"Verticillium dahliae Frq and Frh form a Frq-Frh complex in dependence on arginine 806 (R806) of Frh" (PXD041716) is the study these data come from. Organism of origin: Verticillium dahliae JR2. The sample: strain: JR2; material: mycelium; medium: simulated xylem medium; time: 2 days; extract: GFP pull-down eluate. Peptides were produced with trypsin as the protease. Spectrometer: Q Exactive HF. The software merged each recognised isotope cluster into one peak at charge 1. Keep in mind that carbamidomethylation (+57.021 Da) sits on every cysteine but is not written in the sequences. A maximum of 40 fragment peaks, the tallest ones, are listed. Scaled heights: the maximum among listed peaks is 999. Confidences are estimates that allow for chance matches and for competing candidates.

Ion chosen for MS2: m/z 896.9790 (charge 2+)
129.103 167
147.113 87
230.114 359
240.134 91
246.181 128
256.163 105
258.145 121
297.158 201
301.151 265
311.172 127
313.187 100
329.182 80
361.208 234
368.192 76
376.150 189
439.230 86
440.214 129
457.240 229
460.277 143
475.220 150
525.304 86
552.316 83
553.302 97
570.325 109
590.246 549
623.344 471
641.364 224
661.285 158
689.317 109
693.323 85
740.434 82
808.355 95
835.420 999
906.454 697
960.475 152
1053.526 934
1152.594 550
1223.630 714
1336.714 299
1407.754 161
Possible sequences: {"GVTQALAVFAPDYVDVK": "99%"}
Calculated monoisotopic mass: 1791.9407 Da
Precursor mass error: +1.5 ppm
Bond coverage: 13 of 16
From protein: Mitochondrial acidic protein MAM33 (BJF96_g5772, A0A2J8C1J4)
Organism: Verticillium dahliae
Measured neutral mass: 1791.943 Da
Annotation:
129.103 → a2
147.113 → y1
230.114 → TQ internal
240.134 → b3-H2O
246.181 → y2
258.145 → b3
301.151 → TQA internal
311.172 → VTQ-H2O internal
313.187 → QAL internal
329.182 → VTQ internal
361.208 → y3
368.192 → b4-H2O
376.150 → PDY internal
439.230 → b5-H2O
440.214 → b5-NH3
457.240 → b5
460.277 → y4
475.220 → PDYV internal
552.316 → b6-H2O
553.302 → b6-NH3
570.325 → b6
590.246 → PDYVD internal
623.344 → y5
641.364 → b7
689.317 → PDYVDV internal
740.434 → b8
835.420 → y7
906.454 → y8
1053.526 → y9
1152.594 → y10
1223.630 → y11
1336.714 → y12
1407.754 → y13